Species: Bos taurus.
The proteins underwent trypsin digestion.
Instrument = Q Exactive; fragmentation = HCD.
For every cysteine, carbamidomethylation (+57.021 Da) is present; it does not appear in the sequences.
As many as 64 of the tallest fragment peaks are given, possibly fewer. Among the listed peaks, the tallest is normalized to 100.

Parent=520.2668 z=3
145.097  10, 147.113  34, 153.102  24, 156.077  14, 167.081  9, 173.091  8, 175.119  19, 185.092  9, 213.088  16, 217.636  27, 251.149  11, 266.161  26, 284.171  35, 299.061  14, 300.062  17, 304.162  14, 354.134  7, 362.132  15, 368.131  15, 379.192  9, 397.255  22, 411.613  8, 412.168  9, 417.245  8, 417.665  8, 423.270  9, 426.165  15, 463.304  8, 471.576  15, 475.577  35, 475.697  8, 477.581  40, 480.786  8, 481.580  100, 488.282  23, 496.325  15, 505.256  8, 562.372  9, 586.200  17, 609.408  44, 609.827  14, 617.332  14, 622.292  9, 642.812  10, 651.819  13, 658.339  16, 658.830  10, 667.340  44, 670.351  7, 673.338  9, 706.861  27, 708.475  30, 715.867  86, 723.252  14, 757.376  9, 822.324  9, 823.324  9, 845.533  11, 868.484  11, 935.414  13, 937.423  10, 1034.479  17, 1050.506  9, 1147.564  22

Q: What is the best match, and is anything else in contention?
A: GAPDEEDHVLVLHK (almost certain)

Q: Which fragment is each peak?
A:
- 147.113: y1
- 284.171: y2
- 397.255: y3
- 496.325: y4
- 609.408: y5
- 708.475: y6
- 845.533: y7
- 423.270: y7^2+
- 480.786: y8^2+
- 609.827: y10^2+
- 667.340: y11^2+
- 715.867: y12^2+
- 477.581: y12^3+
- 426.165: b8^2+
- 475.697: b9^2+
- 266.161: y2-18
- 658.339: y11-18^2+
- 658.830: y11-17^2+
- 706.861: y12-18^2+
- 463.304: internal LVLH
- 586.200: internal PDEED
- 723.252: internal PDEEDH